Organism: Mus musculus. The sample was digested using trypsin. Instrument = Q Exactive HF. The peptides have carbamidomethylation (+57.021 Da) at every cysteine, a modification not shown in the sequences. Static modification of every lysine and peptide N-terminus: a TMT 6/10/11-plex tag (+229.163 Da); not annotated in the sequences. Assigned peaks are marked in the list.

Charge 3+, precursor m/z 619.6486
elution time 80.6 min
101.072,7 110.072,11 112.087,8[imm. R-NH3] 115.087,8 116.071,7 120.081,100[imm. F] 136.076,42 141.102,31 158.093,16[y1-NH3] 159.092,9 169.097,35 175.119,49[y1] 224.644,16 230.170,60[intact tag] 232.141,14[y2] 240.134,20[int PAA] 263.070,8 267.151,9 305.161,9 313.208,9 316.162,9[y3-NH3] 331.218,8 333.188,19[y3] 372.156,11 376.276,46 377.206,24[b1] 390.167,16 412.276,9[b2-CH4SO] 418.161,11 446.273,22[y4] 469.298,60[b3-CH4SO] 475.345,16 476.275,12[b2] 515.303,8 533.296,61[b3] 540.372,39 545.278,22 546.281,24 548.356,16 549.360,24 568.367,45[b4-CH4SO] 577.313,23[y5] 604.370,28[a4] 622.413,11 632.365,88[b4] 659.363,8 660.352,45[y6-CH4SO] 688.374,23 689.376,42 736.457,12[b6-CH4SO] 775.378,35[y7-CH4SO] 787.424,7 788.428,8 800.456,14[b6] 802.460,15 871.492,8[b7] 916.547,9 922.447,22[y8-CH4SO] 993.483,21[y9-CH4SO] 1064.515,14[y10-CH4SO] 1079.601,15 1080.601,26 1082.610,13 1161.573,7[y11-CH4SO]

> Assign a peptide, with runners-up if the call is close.
M[Oxidation]VGVPAAFDM[Oxidation]MLTGR
Conf.: very likely
Other candidates: n/a

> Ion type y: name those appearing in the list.
y1, y2, y3, y4 and y5.

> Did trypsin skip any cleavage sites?
None present.

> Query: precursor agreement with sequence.
The computed m/z is 619.6472; the error is therefore +2.3 ppm.